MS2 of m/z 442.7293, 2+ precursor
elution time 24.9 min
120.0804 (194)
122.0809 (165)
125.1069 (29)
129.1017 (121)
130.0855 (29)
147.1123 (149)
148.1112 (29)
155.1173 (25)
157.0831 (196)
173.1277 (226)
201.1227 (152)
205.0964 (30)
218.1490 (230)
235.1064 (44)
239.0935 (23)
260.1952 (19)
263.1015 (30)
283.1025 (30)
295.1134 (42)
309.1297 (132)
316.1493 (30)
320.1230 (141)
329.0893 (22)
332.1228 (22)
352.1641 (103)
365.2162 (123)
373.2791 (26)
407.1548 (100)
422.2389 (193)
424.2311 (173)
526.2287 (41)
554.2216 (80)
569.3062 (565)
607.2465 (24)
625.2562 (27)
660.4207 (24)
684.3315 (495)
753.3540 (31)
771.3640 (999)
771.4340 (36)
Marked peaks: 147.11 y1 +K; 218.15 y2 +A; 365.22 y3 +F; 422.24 y4 +G; 569.31 y5 +F; 684.33 y6 +D; 771.36 y7 +S; 201.12 b2 +LS; 316.15 b3 +D; 129.10 y1-H2O; 130.09 y1-NH3; 753.35 y7-H2O; 173.13 a2; 205.10 int(FG); 235.11 int(DF-CO); 263.10 int(DF); 320.12 int(DFG); 352.16 int(FGF); 407.15 int(SDFG); 120.08 immonium F
Sequences that fit:
  LSDFGFAK, very strong
Mods: none; Monoisotopic mass: 883.4440 Da; Mass error: +0.1 ppm; Intensity explained: 77%; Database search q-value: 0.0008; Source protein: Kinase, AGC PKA (SS50377_10359, V6LWX2); Location: 155-162; Residues the ladder does not order: none

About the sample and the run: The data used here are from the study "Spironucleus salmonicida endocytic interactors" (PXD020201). Taxon: Spironucleus salmonicida. Conditions of this sample: extract: native anti-HA co-immunoprecipitation eluate. Protease: trypsin. Run on Orbitrap Fusion Lumos.